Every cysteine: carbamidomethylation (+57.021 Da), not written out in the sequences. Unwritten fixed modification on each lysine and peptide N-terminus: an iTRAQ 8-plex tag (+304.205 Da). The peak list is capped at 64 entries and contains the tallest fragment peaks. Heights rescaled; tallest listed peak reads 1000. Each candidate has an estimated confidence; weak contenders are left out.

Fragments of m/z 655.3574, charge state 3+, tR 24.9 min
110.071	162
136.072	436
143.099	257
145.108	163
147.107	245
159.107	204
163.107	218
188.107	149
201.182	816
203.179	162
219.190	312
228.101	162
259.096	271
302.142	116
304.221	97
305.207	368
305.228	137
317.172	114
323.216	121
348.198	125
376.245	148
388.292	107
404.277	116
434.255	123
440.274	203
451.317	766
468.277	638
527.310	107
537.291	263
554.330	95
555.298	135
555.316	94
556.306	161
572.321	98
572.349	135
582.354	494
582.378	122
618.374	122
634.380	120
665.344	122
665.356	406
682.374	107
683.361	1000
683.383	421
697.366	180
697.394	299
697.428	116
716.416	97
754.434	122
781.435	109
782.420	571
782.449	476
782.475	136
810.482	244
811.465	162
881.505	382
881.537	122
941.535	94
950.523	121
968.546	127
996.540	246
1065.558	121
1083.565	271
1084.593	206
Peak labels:
- y1 +K, 451.317
- y2 +M, 582.354
- y3 +D, 697.394
- y4 +L, 810.482
- y6 +N(+0.98)A, 996.540
- b1 +Y, 468.277
- b2 +S, 555.316
- b3 +Q, 683.361
- b4 +V, 782.449
- b5 +V, 881.505
- b6 +S, 968.546
- b7 +N(+0.98), 1083.565
- b2-H2O, 537.291
- b3-H2O, 665.356
- b6-H2O, 950.523
- b7-H2O, 1065.558
- a1, 440.274
- a2, 527.310
Candidates:
1. YSQVVSN(+0.98)ALDMK [about even]
Neutral mass: 1963.050 Da

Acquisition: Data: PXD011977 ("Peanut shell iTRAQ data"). The biological material was derived from Arachis hypogaea. Digestion protease: trypsin. Acquisition instrument: TripleTOF 5600.